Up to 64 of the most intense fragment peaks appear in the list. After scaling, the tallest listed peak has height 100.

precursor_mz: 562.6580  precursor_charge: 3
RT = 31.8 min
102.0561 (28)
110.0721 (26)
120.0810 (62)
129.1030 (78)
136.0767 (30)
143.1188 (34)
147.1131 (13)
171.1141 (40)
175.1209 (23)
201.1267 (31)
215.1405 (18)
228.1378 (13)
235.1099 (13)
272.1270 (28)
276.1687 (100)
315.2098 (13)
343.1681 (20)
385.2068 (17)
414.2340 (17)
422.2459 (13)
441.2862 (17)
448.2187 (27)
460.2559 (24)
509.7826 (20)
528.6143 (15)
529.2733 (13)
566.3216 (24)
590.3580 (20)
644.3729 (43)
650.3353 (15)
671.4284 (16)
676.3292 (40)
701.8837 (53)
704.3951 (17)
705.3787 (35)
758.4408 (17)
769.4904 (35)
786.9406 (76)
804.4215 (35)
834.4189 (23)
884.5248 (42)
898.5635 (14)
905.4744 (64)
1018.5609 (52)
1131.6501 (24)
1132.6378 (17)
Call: LGLDGVILTKLDGDTR [0.99]
PTMs: none
Precursor error: +9.6 ppm
Share of listed intensity explained: 50%
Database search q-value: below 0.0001
Order taken from the database: G5-V6, L11-D12, G13-D14
Fragment ions:
ion	m/z
y1 +R	175.1209
y2 +T	276.1687
y4 +GD	448.2187
y6 +LD	676.3292
y7 +K	804.4215
y8 +T	905.4744
y9 +L	1018.5609
y9^2	509.7826
y10 +I	1131.6501
y10^2	566.3216
y12^2 +GV	644.3729
y13^2 +D	701.8837
y15^2 +GL	786.9406
b2 +LG	171.1141
a2	143.1188
int(LT)	215.1405
int(DGV)	272.1270

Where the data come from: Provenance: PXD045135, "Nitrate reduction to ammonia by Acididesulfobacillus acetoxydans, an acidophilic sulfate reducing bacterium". Sample: Acididesulfobacillus acetoxydans. Experimental condition: strain: DSM 29876; material: cells; medium: anoxic basal medium with glycerol and yeast extract; time: mid-exponential phase; treatment: nitrate as electron acceptor (20 mM nitrate). Proteins were digested with trypsin. Data were collected with HCD fragmentation on Orbitrap Exploris 480.